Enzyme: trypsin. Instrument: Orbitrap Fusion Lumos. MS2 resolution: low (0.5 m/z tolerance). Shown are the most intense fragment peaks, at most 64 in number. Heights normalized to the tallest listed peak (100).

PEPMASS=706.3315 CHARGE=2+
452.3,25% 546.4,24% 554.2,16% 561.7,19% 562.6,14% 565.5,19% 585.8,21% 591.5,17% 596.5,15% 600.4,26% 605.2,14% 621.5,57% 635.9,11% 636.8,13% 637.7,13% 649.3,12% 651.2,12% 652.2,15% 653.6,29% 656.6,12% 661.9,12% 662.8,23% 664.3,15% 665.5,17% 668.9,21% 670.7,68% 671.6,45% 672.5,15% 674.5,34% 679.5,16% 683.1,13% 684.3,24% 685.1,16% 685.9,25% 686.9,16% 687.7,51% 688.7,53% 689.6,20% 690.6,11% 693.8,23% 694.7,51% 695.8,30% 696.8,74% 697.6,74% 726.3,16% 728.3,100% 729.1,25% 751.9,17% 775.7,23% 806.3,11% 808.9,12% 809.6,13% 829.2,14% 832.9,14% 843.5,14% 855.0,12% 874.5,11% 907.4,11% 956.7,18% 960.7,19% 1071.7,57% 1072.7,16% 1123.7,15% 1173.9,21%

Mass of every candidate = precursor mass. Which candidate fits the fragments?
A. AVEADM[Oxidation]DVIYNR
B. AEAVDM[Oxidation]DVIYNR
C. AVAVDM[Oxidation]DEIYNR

Answer: C

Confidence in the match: very high
Peak assignments: 452.3 y3; 565.5 y4; 621.5 y10^2; 694.7 y5; 695.8 y5 M+1; 809.6 y6; 956.7 y7; 960.7 b9; 1071.7 y8; 1072.7 y8 M+1; 1123.7 b10